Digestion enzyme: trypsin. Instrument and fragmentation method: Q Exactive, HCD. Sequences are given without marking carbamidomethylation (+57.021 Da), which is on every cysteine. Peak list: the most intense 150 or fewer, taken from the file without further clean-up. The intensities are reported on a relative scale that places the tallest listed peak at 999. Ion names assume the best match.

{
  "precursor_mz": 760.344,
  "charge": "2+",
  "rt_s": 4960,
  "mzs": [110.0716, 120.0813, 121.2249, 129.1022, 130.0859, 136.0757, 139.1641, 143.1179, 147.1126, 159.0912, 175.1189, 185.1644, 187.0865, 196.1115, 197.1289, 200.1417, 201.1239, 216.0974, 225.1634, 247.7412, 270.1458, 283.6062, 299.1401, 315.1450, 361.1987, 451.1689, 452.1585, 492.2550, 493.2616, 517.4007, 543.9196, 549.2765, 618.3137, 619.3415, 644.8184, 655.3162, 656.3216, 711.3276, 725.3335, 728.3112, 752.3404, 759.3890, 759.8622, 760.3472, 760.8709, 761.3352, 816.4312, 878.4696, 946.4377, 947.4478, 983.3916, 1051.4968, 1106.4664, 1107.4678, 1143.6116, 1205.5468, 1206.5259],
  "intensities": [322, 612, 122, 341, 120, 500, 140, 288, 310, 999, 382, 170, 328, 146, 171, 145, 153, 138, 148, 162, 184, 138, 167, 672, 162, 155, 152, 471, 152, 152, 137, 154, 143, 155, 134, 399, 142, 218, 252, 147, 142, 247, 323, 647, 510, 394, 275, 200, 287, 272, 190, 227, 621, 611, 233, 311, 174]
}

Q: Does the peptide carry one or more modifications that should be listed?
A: The answer is no.

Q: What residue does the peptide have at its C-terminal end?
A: Arginine, symbol R.

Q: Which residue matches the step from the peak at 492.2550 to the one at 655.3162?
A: Gap 163.0612: tyrosine (Y), residue mass 163.0633.

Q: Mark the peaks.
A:
y1 +R 175.12
y4 +PGY 492.26
y5 +Y 655.32
y7 +YQ 946.44
y8 +C 1106.47
y9 +V 1205.55
b3 +GAW 315.15
int. CYQ 452.16
immonium Y 136.08
immonium W 159.09
y4 M+1 493.26
y5 M+1 656.32
y7 M+1 947.45
y8 M+1 1107.47

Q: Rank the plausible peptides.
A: GAWVCYQYPGYR
Est. probability: 99%
Could also be: nothing close

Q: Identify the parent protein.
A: Beta-crystallin A1 (Cryba1, P02525), residues 149 to 160 (other genes whose proteins hold it: 1).

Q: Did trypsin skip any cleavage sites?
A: Missed cleavages: none.

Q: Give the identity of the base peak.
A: It is immonium W at m/z 159.0912: the immonium ion of tryptophan.

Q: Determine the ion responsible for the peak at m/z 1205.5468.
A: m/z 1205.5468 is assigned as y9, that is, the last 9 residues (VCYQYPGYR), charge 1+.